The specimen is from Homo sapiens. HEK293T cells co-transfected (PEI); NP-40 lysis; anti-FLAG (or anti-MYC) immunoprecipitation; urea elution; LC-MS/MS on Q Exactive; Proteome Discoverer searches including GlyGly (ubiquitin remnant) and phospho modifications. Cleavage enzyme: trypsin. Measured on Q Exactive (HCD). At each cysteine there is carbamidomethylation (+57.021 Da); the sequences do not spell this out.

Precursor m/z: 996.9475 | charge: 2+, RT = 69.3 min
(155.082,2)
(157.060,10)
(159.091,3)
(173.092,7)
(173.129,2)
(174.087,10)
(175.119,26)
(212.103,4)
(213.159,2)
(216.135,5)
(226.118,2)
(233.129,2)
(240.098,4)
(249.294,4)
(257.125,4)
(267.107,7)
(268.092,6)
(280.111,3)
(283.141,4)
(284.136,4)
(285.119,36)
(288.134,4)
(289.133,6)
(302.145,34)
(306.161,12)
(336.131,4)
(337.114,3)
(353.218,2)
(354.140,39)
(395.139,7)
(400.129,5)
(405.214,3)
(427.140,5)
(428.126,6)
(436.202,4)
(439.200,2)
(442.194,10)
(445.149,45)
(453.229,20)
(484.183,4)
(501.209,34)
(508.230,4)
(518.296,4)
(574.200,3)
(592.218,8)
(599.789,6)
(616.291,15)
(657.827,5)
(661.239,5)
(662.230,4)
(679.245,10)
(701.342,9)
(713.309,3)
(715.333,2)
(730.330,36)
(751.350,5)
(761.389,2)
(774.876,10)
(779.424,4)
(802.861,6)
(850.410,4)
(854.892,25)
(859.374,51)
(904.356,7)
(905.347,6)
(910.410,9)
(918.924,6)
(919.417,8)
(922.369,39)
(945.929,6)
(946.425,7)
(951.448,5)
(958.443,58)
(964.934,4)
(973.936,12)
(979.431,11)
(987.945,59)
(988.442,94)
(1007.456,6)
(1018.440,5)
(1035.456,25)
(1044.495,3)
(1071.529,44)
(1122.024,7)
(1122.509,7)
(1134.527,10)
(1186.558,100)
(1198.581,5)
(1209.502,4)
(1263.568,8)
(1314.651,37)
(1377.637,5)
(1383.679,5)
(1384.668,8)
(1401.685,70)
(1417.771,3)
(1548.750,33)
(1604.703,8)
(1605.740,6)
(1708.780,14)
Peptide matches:
1. (fo)-QQCFSKDIVENYFMR (0.80)
Measured neutral mass: 1991.880 Da
Fragment matches:
157.060: b1
175.119: y1
213.159: int IV
216.135: int SK
257.125: a2
267.107: b2-H2O
268.092: b2-NH3
285.119: b2
289.133: y2-NH3
306.161: y2
395.139: int CFS
427.140: b3-H2O
428.126: b3-NH3
436.202: y3-NH3
445.149: b3
453.229: y3
574.200: b4-H2O
592.218: b4
616.291: y4
657.827: y10^2
661.239: b5-H2O
662.230: b5-NH3
679.245: b5
701.342: y11^2
713.309: y5-NH3
730.330: y5
774.876: y12^2
854.892: y13^2
859.374: y6
904.356: b7-H2O
905.347: b7-NH3
910.410: y14-NH3^2
918.924: y14^2
922.369: b7
958.443: y7
987.945: prec-H2O^2
988.442: prec-NH3^2
1007.456: a8
1018.440: b8-NH3
1035.456: b8
1071.529: y8
1134.527: b9
1186.558: y9
1263.568: b10
1314.651: y10
1383.679: y11-H2O
1384.668: y11-NH3
1401.685: y11
1548.750: y12
1708.780: y13